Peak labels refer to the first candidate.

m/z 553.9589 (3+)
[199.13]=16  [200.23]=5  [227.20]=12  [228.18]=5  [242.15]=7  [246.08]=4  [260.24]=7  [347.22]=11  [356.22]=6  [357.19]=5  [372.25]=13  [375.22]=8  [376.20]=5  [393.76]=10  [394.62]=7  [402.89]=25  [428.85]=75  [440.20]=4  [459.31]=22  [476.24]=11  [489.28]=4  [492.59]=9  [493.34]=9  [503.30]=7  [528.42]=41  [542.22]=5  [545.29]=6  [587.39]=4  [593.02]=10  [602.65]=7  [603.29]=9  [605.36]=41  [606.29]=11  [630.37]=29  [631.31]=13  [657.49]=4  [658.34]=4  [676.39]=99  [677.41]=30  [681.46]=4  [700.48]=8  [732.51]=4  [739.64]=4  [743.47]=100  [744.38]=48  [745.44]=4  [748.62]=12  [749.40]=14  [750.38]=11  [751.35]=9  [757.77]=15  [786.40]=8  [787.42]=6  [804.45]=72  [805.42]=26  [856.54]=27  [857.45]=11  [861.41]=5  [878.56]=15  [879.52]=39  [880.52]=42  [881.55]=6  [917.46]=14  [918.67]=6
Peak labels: 260.24 [y2+], 347.22 [y3+], 476.24 [y4+], 605.36 [y5+], 676.39 [y6+], 804.45 [y7+], 402.89 [y7++], 917.46 [y8+], 630.37 [b5+], 743.47 [b6+], 372.25 [b6++], 856.54 [b7+], 428.85 [b7++], 528.42 [b9++], 593.02 [b10++], 657.49 [b11++], 757.77 [b13++], 587.39 [y5-H2O+], 786.40 [y7-H2O+], 393.76 [y7-H2O++], 748.62 [b13-H2O++], 459.31 [y8++ or y4-NH3+], 606.29 [y5+ iso1], 631.31 [b5+ iso1], 677.41 [y6+ iso1], 744.38 [b6+ iso1], 805.42 [y7+ iso1], 857.45 [b7+ iso1]
Best candidate: HLDTYLLQAEESLK
Est. probability: 0.99
Calculated monoisotopic mass: 1658.8516 Da
Explained intensity: 71%
Cleavages seen: 9 of 13
Precursor neutral mass: 1658.855 Da

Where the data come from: organism=Cutibacterium granulosum DSM 20700. Enzyme used for proteolysis: trypsin. The peptide ions were fragmented by CID; the mass spectrometer was Orbitrap Fusion Lumos. Fragments were measured at unit resolution, so match them within 0.5 m/z.